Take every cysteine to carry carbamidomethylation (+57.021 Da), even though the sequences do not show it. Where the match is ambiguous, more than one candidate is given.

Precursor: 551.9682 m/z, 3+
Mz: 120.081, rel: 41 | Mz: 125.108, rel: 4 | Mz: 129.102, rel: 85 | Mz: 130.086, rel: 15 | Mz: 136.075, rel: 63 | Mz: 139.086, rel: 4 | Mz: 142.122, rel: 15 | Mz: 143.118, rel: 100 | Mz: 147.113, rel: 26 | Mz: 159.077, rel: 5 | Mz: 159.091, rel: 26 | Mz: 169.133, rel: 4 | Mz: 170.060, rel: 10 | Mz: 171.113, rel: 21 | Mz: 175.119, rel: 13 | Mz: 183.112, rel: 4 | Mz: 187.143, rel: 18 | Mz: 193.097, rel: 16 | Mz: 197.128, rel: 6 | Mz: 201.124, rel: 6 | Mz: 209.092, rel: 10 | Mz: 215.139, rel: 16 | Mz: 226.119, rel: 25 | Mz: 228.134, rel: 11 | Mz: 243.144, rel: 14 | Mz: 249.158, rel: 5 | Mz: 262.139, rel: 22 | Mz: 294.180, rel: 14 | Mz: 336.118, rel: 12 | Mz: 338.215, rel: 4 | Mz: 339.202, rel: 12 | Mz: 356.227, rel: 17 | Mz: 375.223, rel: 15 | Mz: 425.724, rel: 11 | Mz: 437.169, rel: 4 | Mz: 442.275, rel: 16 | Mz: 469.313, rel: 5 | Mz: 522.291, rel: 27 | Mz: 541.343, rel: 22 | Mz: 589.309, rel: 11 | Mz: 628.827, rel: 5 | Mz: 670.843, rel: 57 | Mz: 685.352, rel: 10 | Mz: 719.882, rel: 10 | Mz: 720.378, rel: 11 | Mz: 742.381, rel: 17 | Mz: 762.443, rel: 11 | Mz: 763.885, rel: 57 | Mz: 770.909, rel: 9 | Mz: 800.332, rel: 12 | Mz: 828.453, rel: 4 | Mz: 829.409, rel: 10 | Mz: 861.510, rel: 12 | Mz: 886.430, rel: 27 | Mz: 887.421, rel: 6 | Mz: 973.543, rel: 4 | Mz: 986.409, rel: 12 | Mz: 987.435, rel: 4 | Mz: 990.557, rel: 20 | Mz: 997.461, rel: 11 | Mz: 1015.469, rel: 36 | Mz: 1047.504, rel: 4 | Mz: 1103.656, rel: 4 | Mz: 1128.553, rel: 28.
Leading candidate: GLLNKIEGSGYFLDK
Posterior probability: 0.99
Modified residues: none
Precursor error: +3.3 ppm
Intensity explained: 53%
Bond coverage: 12 of 14
Measured neutral mass: 1652.883 Da
Identified fragments: Imm-F at 120.081; y1-H2O at 129.102; y1-NH3 at 130.086; Imm-Y at 136.075; a2 at 143.118; y1 at 147.113; b2 at 171.113; int. LN at 228.134; int. NK at 243.144; y2 at 262.139; int. LNK at 356.227; y3 at 375.223; int. LLNK at 469.313; y4 at 522.291; y11^2+ at 628.827; y5 at 685.352; y6 at 742.381; y7 at 829.409; y8 at 886.430; y9-H2O at 997.461; y9 at 1015.469; y10 at 1128.553

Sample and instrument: The sample was sourced from Streptococcus mutans serotype C. Protein digestion was performed with trypsin. What were the spectra measured on? Q Exactive HF.